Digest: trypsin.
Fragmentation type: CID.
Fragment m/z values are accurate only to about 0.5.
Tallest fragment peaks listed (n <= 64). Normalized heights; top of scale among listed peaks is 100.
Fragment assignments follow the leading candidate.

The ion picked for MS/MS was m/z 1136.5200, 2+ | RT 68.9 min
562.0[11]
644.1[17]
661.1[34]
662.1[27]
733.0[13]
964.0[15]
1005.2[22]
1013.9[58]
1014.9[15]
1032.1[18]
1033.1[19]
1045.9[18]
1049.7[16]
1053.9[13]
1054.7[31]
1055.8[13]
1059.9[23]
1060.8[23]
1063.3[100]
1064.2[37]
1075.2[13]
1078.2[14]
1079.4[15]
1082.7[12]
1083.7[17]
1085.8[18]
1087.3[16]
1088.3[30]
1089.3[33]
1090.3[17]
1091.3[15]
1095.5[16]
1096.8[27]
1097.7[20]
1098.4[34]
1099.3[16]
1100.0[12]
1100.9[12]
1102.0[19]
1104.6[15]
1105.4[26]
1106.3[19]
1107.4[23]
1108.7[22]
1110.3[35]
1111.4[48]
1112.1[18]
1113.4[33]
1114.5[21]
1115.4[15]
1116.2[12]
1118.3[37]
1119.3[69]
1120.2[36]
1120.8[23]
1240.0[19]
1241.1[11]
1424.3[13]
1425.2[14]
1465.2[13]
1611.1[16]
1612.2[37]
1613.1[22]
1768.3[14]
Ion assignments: b5 at 562.0, b6 at 661.1
Assignment: VNYANVSTNNYALDEVEEVE, probability 0.90
Explained intensity: 3% | Bond coverage: 2 of 19 | Order not shown by the fragments: V1-N5, S7-E20